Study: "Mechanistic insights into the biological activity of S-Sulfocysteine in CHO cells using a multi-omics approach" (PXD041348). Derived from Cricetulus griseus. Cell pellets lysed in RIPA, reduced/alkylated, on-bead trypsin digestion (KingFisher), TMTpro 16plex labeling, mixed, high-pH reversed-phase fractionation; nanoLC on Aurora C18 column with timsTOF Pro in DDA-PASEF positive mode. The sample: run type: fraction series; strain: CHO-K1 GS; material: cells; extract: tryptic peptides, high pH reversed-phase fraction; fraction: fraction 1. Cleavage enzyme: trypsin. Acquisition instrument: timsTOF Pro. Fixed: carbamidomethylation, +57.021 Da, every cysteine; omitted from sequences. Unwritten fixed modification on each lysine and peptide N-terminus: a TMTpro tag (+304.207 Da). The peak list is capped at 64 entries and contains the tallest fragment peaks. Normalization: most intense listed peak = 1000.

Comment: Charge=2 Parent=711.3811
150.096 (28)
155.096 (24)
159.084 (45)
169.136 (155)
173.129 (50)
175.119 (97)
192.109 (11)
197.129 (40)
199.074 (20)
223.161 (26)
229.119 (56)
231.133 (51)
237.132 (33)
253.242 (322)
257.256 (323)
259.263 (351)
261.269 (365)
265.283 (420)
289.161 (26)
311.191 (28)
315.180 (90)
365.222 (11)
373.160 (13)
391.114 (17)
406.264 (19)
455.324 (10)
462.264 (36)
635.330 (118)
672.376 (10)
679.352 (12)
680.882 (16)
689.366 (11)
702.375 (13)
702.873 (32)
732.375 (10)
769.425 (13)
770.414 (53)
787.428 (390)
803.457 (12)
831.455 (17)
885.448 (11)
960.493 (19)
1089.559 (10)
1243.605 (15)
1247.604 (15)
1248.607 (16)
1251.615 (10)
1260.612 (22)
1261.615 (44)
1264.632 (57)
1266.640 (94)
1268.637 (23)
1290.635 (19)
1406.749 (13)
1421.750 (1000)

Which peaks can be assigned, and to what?
mz,ion
175.119,y1 +R
462.264,y4 +SSL
787.428,y7 +PVE
406.264,b1 +T
635.330,b3 +ND
732.375,b4 +P
831.455,b5 +V
960.493,b6 +E
672.376,y6-H2O
769.425,y7-H2O
770.414,y7-NH3
885.448,y8-NH3
803.457,a5
702.375,precursor-H2O^2
702.873,precursor-NH3^2
1421.750,precursor

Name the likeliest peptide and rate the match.
TNDPVESSLR
Probability correct: 99%

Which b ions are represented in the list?
b1, b3, b4, b5 and b6.

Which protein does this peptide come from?
Ankyrin 3, epithelial (A0A8C2M3W6), residues 1308 to 1317; the same sequence is also encoded elsewhere (other genes: 10).

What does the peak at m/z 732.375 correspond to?
That peak, m/z 732.375, is b4: the first 4 residues (TNDP), charge 1+.

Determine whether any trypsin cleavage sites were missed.
No.